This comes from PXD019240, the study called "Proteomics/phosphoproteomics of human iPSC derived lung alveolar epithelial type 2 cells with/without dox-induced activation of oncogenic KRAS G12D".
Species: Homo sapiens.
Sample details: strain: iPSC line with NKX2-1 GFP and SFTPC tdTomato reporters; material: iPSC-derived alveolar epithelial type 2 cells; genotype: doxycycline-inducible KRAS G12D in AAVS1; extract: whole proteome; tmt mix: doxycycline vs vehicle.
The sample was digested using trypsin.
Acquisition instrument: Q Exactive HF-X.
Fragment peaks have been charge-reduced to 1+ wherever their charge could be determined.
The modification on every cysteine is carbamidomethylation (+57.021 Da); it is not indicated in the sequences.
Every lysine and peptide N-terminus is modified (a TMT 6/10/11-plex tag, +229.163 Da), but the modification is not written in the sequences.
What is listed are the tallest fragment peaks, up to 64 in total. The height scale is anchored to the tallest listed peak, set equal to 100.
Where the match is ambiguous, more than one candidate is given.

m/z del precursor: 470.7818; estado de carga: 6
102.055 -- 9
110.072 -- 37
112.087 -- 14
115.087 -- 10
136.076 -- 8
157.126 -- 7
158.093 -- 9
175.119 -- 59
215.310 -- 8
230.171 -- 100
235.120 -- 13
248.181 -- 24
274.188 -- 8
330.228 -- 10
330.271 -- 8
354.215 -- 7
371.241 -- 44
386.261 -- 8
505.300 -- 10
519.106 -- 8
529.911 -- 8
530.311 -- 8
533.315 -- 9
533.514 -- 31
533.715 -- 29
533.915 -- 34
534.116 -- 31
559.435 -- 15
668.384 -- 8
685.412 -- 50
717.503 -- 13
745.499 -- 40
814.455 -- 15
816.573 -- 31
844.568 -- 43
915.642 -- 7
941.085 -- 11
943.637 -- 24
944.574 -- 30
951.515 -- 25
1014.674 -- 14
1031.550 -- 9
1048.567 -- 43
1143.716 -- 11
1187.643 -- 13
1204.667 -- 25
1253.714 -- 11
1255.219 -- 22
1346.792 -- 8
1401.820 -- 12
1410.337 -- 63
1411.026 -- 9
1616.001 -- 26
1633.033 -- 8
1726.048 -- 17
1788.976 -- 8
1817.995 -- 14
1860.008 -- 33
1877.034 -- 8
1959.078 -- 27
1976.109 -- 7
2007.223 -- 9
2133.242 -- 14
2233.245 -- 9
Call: KGTVVAEKDRPHEGTRPVR 99%
Mods: only the fixed ones | Formula: C114[13C]12H214N35[15N]3O34 | Precursor error: -1.0 ppm | Intensity explained: 68% | Bond coverage: 14 of 18 | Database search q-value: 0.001 | Species: Homo sapiens | Neutral mass: 2818.647 Da
Assignments: 230.17 -> whole tag | 1410.34 -> parent++ | 175.12 -> y1 | 685.41 -> y6 | 371.24 -> y3 | 844.57 -> b4 | 1048.57 -> y9 | 745.50 -> b3 | 110.07 -> imm H | 1860.01 -> y14-NH3 | 816.57 -> a4 | 1959.08 -> y15-NH3 | 1616.00 -> b9 | 951.52 -> y8 | 1204.67 -> y10 | 943.64 -> b5 | 814.46 -> y7 | 559.44 -> a1 | 112.09 -> imm R-NH3 | 1014.67 -> b6 | 717.50 -> a3 | 1187.64 -> y10-NH3 | 235.12 -> internal PH | 1143.72 -> b7 | 158.09 -> y1-NH3 | 1031.55 -> y9-NH3 | 2233.25 -> y18 | 102.06 -> imm E | 668.38 -> y6-NH3 | 1877.03 -> y14 | 274.19 -> y2 | 1788.98 -> y13-NH3 | 354.22 -> y3-NH3 | 1976.11 -> y15 | 915.64 -> a5